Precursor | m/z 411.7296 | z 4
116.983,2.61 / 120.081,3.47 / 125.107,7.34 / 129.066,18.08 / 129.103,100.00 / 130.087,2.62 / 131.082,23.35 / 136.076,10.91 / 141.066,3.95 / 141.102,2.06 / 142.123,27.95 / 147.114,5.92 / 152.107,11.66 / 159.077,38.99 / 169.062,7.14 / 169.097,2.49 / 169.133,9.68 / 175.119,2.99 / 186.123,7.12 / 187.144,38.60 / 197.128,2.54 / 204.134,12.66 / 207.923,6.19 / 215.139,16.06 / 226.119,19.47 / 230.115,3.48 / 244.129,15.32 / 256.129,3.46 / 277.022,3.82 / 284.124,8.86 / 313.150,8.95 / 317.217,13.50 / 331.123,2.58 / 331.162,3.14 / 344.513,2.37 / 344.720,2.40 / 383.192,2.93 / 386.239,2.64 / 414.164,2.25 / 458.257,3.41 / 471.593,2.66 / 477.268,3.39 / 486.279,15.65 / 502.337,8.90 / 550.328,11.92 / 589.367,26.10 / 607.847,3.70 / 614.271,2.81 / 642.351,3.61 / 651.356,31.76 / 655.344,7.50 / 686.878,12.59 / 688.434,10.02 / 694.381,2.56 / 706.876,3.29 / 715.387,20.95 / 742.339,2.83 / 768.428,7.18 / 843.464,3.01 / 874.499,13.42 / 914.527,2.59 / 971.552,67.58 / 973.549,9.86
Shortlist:
* LTGASDKPGEVSK[Carbamidomethyl]LGK (0.90)
Calculated monoisotopic mass: 1642.8890 Da | Precursor error: +0.2 ppm | Bonds covered: 13 of 15 | Source protein: Gamma-butyrobetaine dioxygenase (BBOX1, O75936) | Residues the ladder does not order: L1-T2, G9-E10
Peak labels: [(147.114, "y(1) +K"), (204.134, "y(2) +G"), (317.217, "y(3) +L"), (502.337, "y(4) +K[Carbamidomethyl]"), (589.367, "y(5) +S"), (197.128, "y(5)^3"), (688.434, "y(6) +V"), (344.720, "y(6)^2"), (874.499, "y(8) +GE"), (971.552, "y(9) +P"), (486.279, "y(9)^2"), (550.328, "y(10)^2 +K"), (607.847, "y(11)^2 +D"), (651.356, "y(12)^2 +S"), (686.878, "y(13)^2 +A"), (458.257, "y(13)^3"), (715.387, "y(14)^2 +G"), (477.268, "y(14)^3"), (215.139, "b(2) +LT"), (129.103, "y(1)-H2O"), (130.087, "y(1)-NH3"), (186.123, "y(2)-H2O"), (642.351, "y(12)-H2O^2"), (706.876, "y(14)-NH3^2"), (655.344, "b(7)-H2O"), (187.144, "a(2)"), (129.066, "internal GA"), (131.082, "internal TG-CO"), (141.066, "internal TG-H2O"), (159.077, "internal TG"), (230.115, "internal TGA"), (244.129, "internal DK"), (284.124, "internal PGE"), (313.150, "internal SDK-H2O"), (331.123, "internal GASD"), (331.162, "internal SDK"), (383.192, "internal PGEV"), (386.239, "internal SK[Carbamidomethyl]L")]

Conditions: Biological source: Homo sapiens. Sample conditions: material: cell-derived xenograft tumor; extract: HA-agarose immunoprecipitate, tryptic digest. The proteins were cleaved with trypsin. These are HCD spectra acquired on Q Exactive HF.